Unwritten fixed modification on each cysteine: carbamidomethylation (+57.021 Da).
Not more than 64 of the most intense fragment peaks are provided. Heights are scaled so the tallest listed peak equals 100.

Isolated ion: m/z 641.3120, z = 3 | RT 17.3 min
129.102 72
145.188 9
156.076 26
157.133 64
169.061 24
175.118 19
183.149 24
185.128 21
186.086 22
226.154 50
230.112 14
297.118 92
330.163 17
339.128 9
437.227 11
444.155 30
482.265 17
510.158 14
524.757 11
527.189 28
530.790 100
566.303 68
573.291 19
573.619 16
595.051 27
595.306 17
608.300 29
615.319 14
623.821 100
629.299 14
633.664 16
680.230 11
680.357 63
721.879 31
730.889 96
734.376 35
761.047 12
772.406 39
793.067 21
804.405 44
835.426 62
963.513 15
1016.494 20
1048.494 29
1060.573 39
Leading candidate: EGQM[Oxidation]TIDAPKTGSNTTVR
P(correct): 0.99
Calculated mass: 1920.9211 Da | Precursor mass error: -3.6 ppm | Matched intensity: 65% | Cleavages seen: 10 of 17 | Protein: Stress-induced protein 1 (sip-1, Q20363) | Position in protein: 117-134 | Order not shown by the fragments: E1-Q3, G12-V17
Ions assigned:
129.102 72 ?
145.188 9 ?
156.076 26 ?
157.133 64 ?
169.061 24 b2-H2O
175.118 19 y1
183.149 24 ?
185.128 21 ?
186.086 22 int. GQ
226.154 50 int. PK
230.112 14 ?
297.118 92 b3-H2O
330.163 17 int. TID
339.128 9 ?
437.227 11 ?
444.155 30 b4-H2O
482.265 17 y9²⁺
510.158 14 ?
524.757 11 ?
527.189 28 ?
530.790 100 y10²⁺
566.303 68 y11²⁺
573.291 19 y5-NH3
573.619 16 ?
595.051 27 ?
595.306 17 ?
608.300 29 ?
615.319 14 ?
623.821 100 y12²⁺
629.299 14 ?
633.664 16 ?
680.230 11 ?
680.357 63 y13²⁺
721.879 31 y14-H2O²⁺
730.889 96 y14²⁺
734.376 35 y7
761.047 12 ?
772.406 39 y15-CH4SO²⁺
793.067 21 ?
804.405 44 y15²⁺
835.426 62 y8
963.513 15 y9
1016.494 20 ?
1048.494 29 ?
1060.573 39 y10

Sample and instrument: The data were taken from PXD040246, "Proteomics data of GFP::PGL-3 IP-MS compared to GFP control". The material is from Caenorhabditis elegans. Experimental condition: material: embryos; treatment: heat stress (26 °C); extract: GFP-Trap immunoprecipitation. The protease used was trypsin. MS/MS on Orbitrap Exploris 480, fragmentation by HCD.